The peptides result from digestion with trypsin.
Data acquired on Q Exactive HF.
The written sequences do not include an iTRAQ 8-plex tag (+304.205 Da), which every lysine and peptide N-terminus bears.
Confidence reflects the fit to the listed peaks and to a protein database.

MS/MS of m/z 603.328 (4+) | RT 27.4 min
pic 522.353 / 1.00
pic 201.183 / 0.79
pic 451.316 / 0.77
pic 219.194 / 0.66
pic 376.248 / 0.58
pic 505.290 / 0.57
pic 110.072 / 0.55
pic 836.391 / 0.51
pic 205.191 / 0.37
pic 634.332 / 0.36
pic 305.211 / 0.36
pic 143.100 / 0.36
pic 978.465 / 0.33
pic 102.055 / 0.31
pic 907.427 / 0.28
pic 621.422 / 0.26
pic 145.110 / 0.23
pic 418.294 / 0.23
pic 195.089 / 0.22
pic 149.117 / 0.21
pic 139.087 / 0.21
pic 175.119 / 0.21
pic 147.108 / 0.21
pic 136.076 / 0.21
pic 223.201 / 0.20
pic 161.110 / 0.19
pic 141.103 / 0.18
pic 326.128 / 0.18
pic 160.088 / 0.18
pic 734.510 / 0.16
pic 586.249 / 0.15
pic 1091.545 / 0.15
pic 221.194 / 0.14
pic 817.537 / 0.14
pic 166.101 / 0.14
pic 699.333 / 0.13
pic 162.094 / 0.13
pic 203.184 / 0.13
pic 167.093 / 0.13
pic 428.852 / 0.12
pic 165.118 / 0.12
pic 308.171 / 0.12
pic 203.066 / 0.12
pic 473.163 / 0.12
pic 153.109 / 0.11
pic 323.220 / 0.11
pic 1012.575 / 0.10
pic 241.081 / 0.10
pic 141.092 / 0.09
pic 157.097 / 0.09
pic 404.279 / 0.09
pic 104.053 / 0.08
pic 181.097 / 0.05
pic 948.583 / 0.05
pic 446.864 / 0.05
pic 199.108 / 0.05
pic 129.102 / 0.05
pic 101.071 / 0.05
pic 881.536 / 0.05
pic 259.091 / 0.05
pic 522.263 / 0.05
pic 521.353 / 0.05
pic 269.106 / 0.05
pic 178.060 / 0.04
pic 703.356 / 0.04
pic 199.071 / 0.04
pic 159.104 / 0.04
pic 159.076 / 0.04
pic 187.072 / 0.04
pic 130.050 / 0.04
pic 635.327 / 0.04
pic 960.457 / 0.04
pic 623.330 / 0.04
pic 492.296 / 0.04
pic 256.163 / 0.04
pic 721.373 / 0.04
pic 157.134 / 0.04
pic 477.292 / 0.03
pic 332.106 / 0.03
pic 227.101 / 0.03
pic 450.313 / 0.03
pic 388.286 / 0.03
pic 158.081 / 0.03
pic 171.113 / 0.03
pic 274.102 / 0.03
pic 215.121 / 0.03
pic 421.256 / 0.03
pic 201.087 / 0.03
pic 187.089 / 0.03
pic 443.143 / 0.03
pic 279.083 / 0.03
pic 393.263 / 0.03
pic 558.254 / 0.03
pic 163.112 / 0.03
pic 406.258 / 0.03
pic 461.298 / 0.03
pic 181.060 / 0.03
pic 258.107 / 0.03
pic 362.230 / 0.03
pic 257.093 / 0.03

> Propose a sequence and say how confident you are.
#1 AEESDAALLGHMM[Oxidation]IVAK: 0.95

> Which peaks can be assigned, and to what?
451.316: y1
522.353: y2
621.422: y3
734.510: y4
881.536: y5
1012.575: y6
376.248: b1
505.290: b2
634.332: b3
836.391: b5
907.427: b6
978.465: b7
1091.545: b8
817.537: y5-CH4SO
948.583: y6-CH4SO
703.356: b4-H2O
960.457: b7-H2O
477.292: a2
256.163: internal AAL
258.107: internal DAA
274.102: internal SDA
308.171: internal LGH
326.128: internal GHM
332.106: internal ESD
421.256: internal LLGH
473.163: internal GHMM[Oxidation]
102.055: imm(E)
104.053: imm(M)
110.072: imm(H)
305.211: tag ion

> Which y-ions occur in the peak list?
y1, y2, y3, y4, y5 and y6.

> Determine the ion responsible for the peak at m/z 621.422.
It is y3 at m/z 621.422: the last 3 residues (VAK), charge 1+.

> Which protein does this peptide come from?
Histidine triad nucleotide binding protein 1 (A0A3Q1FDM3), residues 89 to 105.